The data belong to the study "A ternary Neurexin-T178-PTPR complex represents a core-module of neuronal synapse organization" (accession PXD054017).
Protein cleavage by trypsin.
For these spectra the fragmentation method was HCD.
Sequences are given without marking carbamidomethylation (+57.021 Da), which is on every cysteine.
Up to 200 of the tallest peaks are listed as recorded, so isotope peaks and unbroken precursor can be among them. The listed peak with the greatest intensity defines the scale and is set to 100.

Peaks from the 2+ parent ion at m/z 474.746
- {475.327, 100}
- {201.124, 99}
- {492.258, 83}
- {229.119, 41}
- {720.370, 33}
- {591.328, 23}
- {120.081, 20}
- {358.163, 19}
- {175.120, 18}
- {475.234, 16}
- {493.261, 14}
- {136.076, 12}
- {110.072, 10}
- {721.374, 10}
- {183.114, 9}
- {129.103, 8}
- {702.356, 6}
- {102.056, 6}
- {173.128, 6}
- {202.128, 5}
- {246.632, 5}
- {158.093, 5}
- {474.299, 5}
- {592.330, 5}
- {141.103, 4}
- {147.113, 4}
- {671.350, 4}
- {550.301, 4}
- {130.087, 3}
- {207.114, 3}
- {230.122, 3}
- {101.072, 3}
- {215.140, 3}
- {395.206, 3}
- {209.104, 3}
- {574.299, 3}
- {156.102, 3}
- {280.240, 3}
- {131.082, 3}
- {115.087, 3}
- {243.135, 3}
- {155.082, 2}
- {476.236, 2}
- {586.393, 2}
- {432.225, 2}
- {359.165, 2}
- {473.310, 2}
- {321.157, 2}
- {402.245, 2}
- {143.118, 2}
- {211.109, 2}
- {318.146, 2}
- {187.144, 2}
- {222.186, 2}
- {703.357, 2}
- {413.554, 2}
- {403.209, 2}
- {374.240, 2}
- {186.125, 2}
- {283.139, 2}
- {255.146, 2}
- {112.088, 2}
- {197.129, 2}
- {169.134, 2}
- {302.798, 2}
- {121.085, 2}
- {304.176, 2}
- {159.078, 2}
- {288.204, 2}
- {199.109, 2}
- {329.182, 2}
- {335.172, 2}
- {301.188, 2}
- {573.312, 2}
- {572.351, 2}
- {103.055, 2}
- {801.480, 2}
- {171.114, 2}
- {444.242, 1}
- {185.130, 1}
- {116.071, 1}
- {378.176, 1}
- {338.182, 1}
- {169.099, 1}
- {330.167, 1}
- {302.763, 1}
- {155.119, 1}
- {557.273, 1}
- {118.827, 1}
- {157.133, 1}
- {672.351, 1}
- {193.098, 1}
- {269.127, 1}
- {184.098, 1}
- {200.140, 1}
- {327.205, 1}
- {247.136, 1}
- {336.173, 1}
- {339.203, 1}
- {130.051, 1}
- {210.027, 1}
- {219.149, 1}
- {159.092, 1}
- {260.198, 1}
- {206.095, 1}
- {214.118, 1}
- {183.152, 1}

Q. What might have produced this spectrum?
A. DLEVPGYR
Confidence: very high

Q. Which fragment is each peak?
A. 175.120 y1, 338.182 y2, 395.206 y3, 492.258 y4, 246.632 y4++, 591.328 y5, 720.370 y6, 229.119 b2, 358.163 b3, 158.093 y1-NH3, 321.157 y2-NH3, 378.176 y3-NH3, 574.299 y5-NH3, 702.356 y6-H2O, 211.109 b2-H2O, 201.124 a2, 330.167 a3, 155.082 int(PG), 169.134 int(VP-CO), 197.129 int(VP), 215.140 int(LE-CO), 243.135 int(LE), 318.146 int(PGY), 102.056 imm(E), 112.088 imm(R-NH3), 136.076 imm(Y), 202.128 a2 M+1, 230.122 b2 M+1, 247.136 y4++ M+1, 359.165 b3 M+1, 493.261 y4 M+1, 592.330 y5 M+1, 703.357 y6-H2O M+1, 721.374 y6 M+1